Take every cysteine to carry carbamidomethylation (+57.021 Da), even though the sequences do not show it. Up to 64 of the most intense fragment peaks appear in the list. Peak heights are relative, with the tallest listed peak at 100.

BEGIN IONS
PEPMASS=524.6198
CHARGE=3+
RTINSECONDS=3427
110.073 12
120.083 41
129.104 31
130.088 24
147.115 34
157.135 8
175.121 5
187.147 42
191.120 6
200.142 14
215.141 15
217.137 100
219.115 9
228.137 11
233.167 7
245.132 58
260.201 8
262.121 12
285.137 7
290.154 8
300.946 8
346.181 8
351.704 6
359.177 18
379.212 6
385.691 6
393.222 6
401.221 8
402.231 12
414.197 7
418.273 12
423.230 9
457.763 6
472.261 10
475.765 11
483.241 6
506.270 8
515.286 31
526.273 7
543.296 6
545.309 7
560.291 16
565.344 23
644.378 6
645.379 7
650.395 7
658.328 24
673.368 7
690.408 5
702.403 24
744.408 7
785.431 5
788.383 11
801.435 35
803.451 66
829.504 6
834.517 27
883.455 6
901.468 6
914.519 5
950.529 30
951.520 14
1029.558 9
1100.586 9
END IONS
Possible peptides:
* PFNLADIGALHFEK | 0.99
Monoisotopic mass: 1570.8144 Da | Intensity explained: 53% | From protein: 1-deoxy-D-xylulose 5-phosphate reductoisomerase (dxr, A0A7Z8CXP3) | Position in protein: 283-296 | Organism: Carnobacterium divergens | Precursor neutral mass: 1570.838 Da | Order taken from the database: P1-F2, F12-E13
Marked peaks:
147.115	y1
423.230	y3
560.291	y4
673.368	y5
744.408	y6
801.435	y7
401.221	y7++
914.519	y8
457.763	y8++
1029.558	y9
1100.586	y10
245.132	b2
359.177	b3
472.261	b4
543.296	b5
658.328	b6
129.104	y1-H2O
130.088	y1-NH3
506.270	y9-H2O++
526.273	b5-NH3
217.137	a2
200.142	internal NL-CO
228.137	internal NL
262.121	internal FN
285.137	internal HF
379.212	internal GALH
110.073	imm(H)
120.083	imm(F)

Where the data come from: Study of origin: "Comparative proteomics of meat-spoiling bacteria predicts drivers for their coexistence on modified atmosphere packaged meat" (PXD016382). Conditions of this sample: material: bacterial cells; medium: meat simulation medium; time: exponential growth phase. Proteolytic enzyme: trypsin. These are HCD spectra acquired on Q Exactive HF-X.